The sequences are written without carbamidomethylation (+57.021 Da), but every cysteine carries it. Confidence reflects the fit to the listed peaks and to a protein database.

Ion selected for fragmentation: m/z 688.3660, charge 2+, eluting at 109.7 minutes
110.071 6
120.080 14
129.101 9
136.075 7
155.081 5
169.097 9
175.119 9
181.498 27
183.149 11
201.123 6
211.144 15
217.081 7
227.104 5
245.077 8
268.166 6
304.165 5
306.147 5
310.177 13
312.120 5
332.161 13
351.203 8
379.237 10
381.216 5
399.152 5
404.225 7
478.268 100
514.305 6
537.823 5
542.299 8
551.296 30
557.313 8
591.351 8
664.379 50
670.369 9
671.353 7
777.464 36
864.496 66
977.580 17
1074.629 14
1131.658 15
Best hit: DEGPLSIIFSAAR - 0.99
Error: +2.3 ppm | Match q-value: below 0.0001 | Residues the ladder does not order: D1-E2, S10-A12
Annotation:
110.071 6 ?
120.080 14 Imm-F
129.101 9 ?
136.075 7 ?
155.081 5 int. GP
169.097 9 ?
175.119 9 y1
181.498 27 ?
183.149 11 int. PL-CO
201.123 6 int. LS
211.144 15 int. PL
217.081 7 a2
227.104 5 ?
245.077 8 b2
268.166 6 int. GPL
304.165 5 ?
306.147 5 int. FSA
310.177 13 ?
312.120 5 ?
332.161 13 ?
351.203 8 ?
379.237 10 ?
381.216 5 ?
399.152 5 b4
404.225 7 y4
478.268 100 ?
514.305 6 ?
537.823 5 y10++
542.299 8 ?
551.296 30 y5
557.313 8 ?
591.351 8 ?
664.379 50 y6
670.369 9 ?
671.353 7 ?
777.464 36 y7
864.496 66 y8
977.580 17 y9
1074.629 14 y10
1131.658 15 y11

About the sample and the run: The sample was prepared from Toxoplasma gondii ME49. Experimental condition: strain: ME49; extract: in-gel tryptic digest. Enzyme used for proteolysis: trypsin. Analysis was carried out on Orbitrap Eclipse.